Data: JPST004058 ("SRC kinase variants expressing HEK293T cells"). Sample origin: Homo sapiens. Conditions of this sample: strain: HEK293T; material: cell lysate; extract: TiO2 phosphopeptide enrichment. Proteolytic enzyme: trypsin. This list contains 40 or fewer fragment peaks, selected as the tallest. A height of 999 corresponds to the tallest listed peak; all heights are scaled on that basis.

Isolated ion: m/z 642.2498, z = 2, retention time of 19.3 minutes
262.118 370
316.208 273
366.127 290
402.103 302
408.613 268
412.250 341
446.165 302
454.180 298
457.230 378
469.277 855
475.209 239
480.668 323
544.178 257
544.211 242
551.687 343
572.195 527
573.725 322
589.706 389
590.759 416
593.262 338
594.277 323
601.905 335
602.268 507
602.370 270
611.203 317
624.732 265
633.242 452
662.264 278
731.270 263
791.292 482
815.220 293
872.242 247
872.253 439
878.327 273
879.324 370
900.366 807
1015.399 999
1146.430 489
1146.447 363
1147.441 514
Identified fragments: 412.250 is y4+, 469.277 is y5+, 900.366 is y8+, 1015.399 is y9+, 1146.430 is y10+, 573.725 is y10++, 572.195 is b5+, 815.220 is b6+, 872.242 is b7+, 366.127 is b3-H2O+, 593.262 is precursor-H3PO4++, 633.242 is precursor-H2O++, 1147.441 is y10+ iso1
Best match: HMDGMY(+79.97)GPPAK
Confidence in the match: 0.99
Alternatives: n/a
PTMs: phosphorylation on Y6; Calculated mass: 1282.4876 Da; Intensity explained: 42%; Source protein: AT-rich interactive domain-containing protein 1B (ARID1B, Q8NFD5); Protein positions: 1445-1455; Neutral mass: 1282.485 Da; Order taken from the database: G4-M5, P8-K11